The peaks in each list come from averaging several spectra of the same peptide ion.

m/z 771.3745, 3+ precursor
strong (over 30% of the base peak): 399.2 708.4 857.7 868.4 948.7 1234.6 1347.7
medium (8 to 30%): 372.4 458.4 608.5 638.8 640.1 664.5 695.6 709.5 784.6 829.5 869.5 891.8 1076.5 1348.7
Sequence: DLAVLSGAHTLGTAHC[+57.0215]PSYADR (90%)
Residues the ladder does not order: D1-L2, A3-V4, L5-S6, G7-T10, G12-T13, A14-H15, P17-R22
Peak identities: 399.2 -> b4, 638.8 -> y18+++, 695.6 -> y20+++, 708.4 -> y6, 784.6 -> y14-H2O++, 857.7 -> y16++, 868.4 -> y7, 869.5 -> y7 isotope, 948.7 -> y18-H2O++, 1076.5 -> y9, 1234.6 -> y11, 1347.7 -> y12, 1348.7 -> y12 isotope

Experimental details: The sample originates from Zea mays. MS/MS fragmentation: HCD. Fragment tolerance: 0.5 m/z.